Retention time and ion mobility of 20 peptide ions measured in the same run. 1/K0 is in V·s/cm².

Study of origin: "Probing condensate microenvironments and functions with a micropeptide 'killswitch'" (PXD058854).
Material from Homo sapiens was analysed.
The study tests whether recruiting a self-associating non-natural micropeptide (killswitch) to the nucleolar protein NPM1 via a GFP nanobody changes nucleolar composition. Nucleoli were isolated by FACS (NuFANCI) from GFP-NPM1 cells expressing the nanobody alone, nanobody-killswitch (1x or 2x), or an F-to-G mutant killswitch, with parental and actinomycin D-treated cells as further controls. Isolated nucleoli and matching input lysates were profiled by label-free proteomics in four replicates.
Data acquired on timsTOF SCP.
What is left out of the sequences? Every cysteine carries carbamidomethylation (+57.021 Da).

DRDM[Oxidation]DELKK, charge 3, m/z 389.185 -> 1/K0 0.668, RT 11.9 min
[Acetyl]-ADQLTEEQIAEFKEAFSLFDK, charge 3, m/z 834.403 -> 1/K0 1.046, RT 63.1 min
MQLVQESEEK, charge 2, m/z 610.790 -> 1/K0 0.941, RT 19.9 min
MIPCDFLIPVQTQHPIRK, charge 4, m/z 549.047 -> 1/K0 0.790, RT 42.4 min
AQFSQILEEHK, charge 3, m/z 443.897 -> 1/K0 0.729, RT 29.1 min
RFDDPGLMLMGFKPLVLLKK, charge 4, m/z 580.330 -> 1/K0 0.858, RT 55.3 min
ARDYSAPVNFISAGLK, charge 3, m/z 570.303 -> 1/K0 0.857, RT 40.4 min
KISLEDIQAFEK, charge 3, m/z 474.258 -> 1/K0 0.786, RT 38.4 min
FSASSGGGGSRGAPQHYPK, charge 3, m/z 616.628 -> 1/K0 0.928, RT 12.8 min
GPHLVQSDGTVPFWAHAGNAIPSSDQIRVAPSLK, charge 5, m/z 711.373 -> 1/K0 1.011, RT 43.7 min
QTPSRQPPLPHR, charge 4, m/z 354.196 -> 1/K0 0.693, RT 13.9 min
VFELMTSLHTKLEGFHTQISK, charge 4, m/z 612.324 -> 1/K0 0.887, RT 44.6 min
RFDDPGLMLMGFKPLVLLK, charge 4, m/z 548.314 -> 1/K0 0.873, RT 60.5 min
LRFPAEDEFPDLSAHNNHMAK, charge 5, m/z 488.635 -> 1/K0 0.789, RT 36.7 min
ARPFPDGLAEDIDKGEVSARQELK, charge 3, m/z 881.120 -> 1/K0 1.094, RT 38.9 min
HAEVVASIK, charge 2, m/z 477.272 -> 1/K0 0.891, RT 15.6 min
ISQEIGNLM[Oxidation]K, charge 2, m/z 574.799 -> 1/K0 0.881, RT 31.3 min
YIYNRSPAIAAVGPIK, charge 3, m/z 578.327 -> 1/K0 0.871, RT 34.3 min
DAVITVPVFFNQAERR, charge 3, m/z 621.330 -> 1/K0 0.918, RT 47.7 min
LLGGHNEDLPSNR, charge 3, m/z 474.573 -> 1/K0 0.738, RT 19.0 min